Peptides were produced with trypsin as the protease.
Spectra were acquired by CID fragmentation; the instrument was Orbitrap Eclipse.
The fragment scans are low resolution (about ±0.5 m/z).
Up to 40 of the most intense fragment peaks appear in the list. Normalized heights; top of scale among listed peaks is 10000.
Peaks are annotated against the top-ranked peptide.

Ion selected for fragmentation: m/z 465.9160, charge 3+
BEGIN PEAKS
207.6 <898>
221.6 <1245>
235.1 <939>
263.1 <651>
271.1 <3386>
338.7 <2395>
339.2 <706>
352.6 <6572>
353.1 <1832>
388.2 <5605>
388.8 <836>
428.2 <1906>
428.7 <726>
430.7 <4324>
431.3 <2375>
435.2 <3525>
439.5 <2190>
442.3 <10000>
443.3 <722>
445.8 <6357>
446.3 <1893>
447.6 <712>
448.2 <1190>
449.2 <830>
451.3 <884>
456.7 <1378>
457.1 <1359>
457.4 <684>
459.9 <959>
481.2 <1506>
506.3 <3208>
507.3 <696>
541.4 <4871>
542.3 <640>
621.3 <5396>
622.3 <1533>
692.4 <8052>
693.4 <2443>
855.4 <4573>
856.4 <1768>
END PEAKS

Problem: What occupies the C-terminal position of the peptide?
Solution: Arginine, R.

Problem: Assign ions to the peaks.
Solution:
m/z 435.2: y3
m/z 506.3: y4
m/z 621.3: y5
m/z 692.4: y6
m/z 855.4: y7
m/z 428.2: y7 2+
m/z 442.3: b1
m/z 221.6: b1 2+
m/z 541.4: b2
m/z 271.1: b2 2+
m/z 352.6: b3 2+
m/z 388.2: b4 2+
m/z 445.8: b5 2+
m/z 481.2: b6 2+
m/z 459.9: precursor-H2O 3+
m/z 443.3: b1 M+1
m/z 507.3: y4 M+1
m/z 542.3: b2 M+1
m/z 622.3: y5 M+1
m/z 693.4: y6 M+1
m/z 856.4: y7 M+1

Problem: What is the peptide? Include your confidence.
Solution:
#1 (+304.21)-HVYADAPYR (prob. 0.99)

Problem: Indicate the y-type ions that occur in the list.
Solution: y3, y4, y5, y6 and y7.

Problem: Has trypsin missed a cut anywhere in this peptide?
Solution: No missed sites.

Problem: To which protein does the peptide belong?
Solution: Glucose-fructose oxidoreductase (KY5_2896c, A0A291Q903), residues 345 to 353.

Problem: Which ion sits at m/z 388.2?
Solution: The peak at m/z 388.2 belongs to b4 2+, i.e. the first 4 residues (HVYA), charge 2+.